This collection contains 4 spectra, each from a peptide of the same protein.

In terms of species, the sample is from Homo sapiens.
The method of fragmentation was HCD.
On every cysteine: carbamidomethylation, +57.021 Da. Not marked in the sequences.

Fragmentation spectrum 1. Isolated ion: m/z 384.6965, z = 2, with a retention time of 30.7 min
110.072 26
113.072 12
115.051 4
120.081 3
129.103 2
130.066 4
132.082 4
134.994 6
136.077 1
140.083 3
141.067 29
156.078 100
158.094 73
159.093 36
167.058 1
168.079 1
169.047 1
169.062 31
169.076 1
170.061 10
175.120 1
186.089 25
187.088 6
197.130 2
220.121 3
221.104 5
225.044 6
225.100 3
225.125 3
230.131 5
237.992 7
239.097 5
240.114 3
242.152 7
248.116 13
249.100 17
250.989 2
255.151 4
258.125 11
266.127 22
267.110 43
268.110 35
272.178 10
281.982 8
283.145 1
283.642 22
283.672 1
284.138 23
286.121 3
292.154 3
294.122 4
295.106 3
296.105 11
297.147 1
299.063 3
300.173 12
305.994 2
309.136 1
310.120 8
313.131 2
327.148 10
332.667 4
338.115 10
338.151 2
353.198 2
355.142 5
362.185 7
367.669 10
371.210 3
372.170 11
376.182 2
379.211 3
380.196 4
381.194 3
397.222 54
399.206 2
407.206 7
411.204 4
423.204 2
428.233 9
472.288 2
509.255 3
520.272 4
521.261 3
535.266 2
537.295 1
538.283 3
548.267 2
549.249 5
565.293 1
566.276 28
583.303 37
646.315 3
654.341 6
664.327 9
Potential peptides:
1. NAWLQH [98%]
Peak identities: 156.078 [y_1]; 158.094 [a_2]; 397.222 [y_3]; 267.110 [y_2-NH3]; 583.303 [y_4]; 159.093 [Imm-W]; 169.062 [b_2-NH3]; 566.276 [y_4-NH3]; 110.072 [Imm-H]; 186.089 [b_2]; 284.138 [y_2]; 266.127 [y_2-H2O]; 283.642 [y_4-NH3^2+]; 300.173 [internal WL]; 372.170 [b_3]; 258.125 [internal AW]; 272.178 [internal WL-CO]; 428.233 [internal WLQ]; 242.152 [internal LQ]; 654.341 [y_5]; 230.131 [internal AW-CO]; 355.142 [b_3-NH3]; 380.196 [y_3-NH3]; 371.210 [internal AWL]; 379.211 [y_3-H2O]; 292.154 [y_4^2+]; 376.182 [precursor-NH3^2+]; 168.079 [b_2-H2O]; 565.293 [y_4-H2O]

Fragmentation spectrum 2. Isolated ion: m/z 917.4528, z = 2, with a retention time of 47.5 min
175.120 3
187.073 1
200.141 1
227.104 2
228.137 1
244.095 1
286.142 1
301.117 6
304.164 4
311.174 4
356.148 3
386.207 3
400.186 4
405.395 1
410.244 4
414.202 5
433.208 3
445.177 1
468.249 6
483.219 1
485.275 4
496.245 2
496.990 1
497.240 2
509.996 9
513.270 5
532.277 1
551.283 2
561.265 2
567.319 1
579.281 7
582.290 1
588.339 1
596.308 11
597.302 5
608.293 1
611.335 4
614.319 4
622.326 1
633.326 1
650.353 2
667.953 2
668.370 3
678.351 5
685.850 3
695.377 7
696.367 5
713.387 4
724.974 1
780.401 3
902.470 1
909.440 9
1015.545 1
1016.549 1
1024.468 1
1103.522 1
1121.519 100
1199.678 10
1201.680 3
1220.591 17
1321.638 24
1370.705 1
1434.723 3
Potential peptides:
1. VGENLTVPDEFTVEER [99%]
Peak identities: 1121.519 [y_9]; 1321.638 [y_11]; 1220.591 [y_10]; 596.308 [b_6-H2O]; 909.440 [y_7]; 695.377 [b_7-H2O]; 301.117 [internal GEN]; 513.270 [b_5]; 696.367 [b_7-NH3]; 414.202 [internal GENL]; 400.186 [b_4]; 485.275 [a_5]; 713.387 [b_7]; 304.164 [y_2]; 614.319 [b_6]; 1434.723 [y_12]; 175.120 [y_1]; 433.208 [y_3]; 780.401 [y_6]; 496.245 [b_5-NH3]; 561.265 [y_9^2+]; 286.142 [b_3]; 1024.468 [y_8]; 228.137 [internal NL]; 633.326 [y_5]; 187.073 [internal GE]; 200.141 [internal NL-CO]; 244.095 [internal EN]; 532.277 [y_4]

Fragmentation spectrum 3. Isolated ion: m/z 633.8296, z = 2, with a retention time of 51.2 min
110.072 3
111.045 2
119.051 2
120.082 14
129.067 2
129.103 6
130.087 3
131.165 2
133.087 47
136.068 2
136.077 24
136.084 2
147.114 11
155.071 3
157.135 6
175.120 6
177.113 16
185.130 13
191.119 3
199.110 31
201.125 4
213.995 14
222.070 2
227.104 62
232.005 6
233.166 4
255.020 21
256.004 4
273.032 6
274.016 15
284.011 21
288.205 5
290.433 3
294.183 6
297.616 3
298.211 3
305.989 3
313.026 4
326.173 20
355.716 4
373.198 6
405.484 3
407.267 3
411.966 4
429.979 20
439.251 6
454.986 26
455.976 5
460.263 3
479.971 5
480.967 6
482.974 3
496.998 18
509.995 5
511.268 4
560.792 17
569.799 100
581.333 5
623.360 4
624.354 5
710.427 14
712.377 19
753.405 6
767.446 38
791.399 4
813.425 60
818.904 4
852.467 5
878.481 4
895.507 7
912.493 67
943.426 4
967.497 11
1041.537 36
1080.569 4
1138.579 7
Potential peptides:
1. GAPEVTMSSLFK [99%]
Peak identities: 569.799 [y_10^2+]; 912.493 [y_8]; 813.425 [y_7]; 1041.537 [y_9]; 326.173 [internal PEV]; 712.377 [y_6]; 560.792 [y_10-H2O^2+]; 120.082 [Imm-F]; 147.114 [y_1]; 1138.579 [y_10]; 294.183 [y_2]; 129.103 [y_1-H2O]; 581.333 [y_5]; 130.087 [y_1-NH3]; 407.267 [y_3]; 129.067 [b_2]

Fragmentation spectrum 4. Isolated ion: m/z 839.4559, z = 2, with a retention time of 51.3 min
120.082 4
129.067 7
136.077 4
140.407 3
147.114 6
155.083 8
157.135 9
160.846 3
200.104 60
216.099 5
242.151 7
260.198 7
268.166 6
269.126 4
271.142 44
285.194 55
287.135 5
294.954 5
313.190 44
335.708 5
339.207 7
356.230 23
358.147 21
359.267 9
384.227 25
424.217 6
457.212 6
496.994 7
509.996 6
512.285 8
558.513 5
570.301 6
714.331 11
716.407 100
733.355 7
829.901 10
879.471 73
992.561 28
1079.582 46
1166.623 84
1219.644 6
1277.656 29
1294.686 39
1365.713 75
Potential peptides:
1. AGAIAQSSIYPMEVLK [99%]
Peak identities: 716.407 [y_6]; 1166.623 [y_10]; 1365.713 [y_12]; 879.471 [y_7]; 200.104 [b_3]; 285.194 [a_4]; 1079.582 [y_9]; 313.190 [b_4]; 1294.686 [y_11]; 1277.656 [y_11-NH3]; 992.561 [y_8]; 384.227 [b_5]; 356.230 [a_5]; 358.147 [internal PME]; 359.267 [y_3]; 512.285 [b_6]; 129.067 [b_2]; 260.198 [y_2]; 242.151 [internal GAI]; 457.212 [internal PMEV]; 570.301 [internal PMEVL]; 147.114 [y_1]; 287.135 [internal AQS]; 216.099 [internal QS]; 269.126 [internal AQS-H2O]; 136.077 [Imm-Y]

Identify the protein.
Mitochondrial adenyl nucleotide antiporter SLC25A25 (SLC25A25, Q6KCM7).

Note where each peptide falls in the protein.
VGENLTVPDEFTVEER (166-181), AGAIAQSSIYPMEVLK (290-305), NAWLQH (362-367), GAPEVTMSSLFK (413-424).

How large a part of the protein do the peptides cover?
11% of the protein: 50 of 469 residues.